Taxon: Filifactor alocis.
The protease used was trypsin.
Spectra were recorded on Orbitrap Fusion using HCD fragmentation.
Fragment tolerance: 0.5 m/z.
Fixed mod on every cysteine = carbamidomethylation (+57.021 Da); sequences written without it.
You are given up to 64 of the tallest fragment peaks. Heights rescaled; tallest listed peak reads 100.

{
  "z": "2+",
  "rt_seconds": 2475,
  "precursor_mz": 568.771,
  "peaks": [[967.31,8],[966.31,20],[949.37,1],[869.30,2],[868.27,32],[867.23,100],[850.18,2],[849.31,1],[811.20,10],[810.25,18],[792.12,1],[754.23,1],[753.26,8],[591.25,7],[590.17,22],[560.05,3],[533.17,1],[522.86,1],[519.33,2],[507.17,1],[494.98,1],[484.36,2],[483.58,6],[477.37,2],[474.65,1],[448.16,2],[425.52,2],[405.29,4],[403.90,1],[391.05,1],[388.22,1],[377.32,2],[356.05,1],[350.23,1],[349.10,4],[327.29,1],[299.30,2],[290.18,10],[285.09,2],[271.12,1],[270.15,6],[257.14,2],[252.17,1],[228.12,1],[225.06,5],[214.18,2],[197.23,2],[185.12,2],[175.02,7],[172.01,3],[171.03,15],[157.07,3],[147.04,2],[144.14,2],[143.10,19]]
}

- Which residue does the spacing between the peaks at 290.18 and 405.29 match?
  A residue mass of 115.03, that of aspartate (D), matches the observed gap of 115.11.

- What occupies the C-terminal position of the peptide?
  R (arginine).

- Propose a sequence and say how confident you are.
  GLVGGYGQDDR
Probability correct: 99%

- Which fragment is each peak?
  * 175.02 = y1
* 290.18 = y2
* 405.29 = y3
* 590.17 = y5
* 753.26 = y6
* 810.25 = y7
* 867.23 = y8
* 966.31 = y9
* 483.58 = y9++
* 171.03 = b2
* 270.15 = b3
* 157.07 = y1-H2O
* 143.10 = a2
* 591.25 = y5 iso1
* 754.23 = y6 iso1
* 811.20 = y7 iso1
* 868.27 = y8 iso1
* 967.31 = y9 iso1

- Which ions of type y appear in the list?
  y1, y2, y3, y5, y6, y7, y8 and y9.